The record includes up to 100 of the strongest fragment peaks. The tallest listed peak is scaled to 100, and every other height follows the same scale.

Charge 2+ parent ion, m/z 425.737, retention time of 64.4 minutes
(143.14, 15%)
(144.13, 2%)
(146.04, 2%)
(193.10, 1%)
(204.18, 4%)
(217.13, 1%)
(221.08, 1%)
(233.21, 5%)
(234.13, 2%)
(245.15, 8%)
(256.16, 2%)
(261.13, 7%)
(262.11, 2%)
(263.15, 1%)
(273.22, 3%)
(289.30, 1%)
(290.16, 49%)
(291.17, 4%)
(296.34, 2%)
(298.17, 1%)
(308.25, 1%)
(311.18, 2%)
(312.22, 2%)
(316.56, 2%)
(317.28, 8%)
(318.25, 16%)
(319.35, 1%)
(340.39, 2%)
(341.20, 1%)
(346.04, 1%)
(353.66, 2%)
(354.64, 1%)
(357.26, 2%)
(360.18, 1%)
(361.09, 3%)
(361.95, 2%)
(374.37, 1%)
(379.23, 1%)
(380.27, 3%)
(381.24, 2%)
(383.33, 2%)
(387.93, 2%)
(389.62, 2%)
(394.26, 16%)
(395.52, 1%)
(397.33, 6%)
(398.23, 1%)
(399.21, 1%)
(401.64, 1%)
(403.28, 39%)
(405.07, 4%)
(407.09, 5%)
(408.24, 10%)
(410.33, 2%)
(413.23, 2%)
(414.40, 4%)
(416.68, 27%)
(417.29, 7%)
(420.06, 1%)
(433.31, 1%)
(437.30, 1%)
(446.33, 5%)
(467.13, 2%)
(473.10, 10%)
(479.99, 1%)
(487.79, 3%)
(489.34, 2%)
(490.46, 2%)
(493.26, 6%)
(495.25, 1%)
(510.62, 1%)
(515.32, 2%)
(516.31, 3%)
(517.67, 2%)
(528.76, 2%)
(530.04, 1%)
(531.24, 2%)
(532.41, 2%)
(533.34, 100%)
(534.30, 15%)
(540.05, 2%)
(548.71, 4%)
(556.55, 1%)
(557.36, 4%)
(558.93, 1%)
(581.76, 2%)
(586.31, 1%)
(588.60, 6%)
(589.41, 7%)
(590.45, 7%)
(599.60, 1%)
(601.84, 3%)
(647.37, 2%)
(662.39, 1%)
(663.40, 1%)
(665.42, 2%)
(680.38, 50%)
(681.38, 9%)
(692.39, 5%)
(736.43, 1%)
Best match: (cam)-IFSEIGK
Probability: 0.85
Formula: C39H63N9O12 | Calculated monoisotopic mass: 849.4596 Da | Matched intensity: 49% | Backbone bonds with an ion: 5 of 6 | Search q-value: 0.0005 | Observed mass: 849.459 Da
Peak identities:
a1+	143.14
y2+	204.18
a2+	290.16
y3+	317.28
b2+	318.25
prec-H2O++	416.68
y4+	446.33
y5+	533.34
y6+	680.38
y6+ isotope	681.38

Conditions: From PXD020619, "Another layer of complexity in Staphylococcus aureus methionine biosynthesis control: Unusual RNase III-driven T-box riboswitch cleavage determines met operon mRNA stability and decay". Taxon: Staphylococcus aureus subsp. aureus str. Newman. Experimental condition: strain: Newman; material: cells; medium: chemically defined medium without methionine; treatment: methionine addition after methionine deprivation; dose: 10 mM methionine; time: 60 min after methionine addition; method: Orbitrap Elite, label-free. Digested with trypsin. These are CID spectra. Fragment tolerance: 0.5 m/z.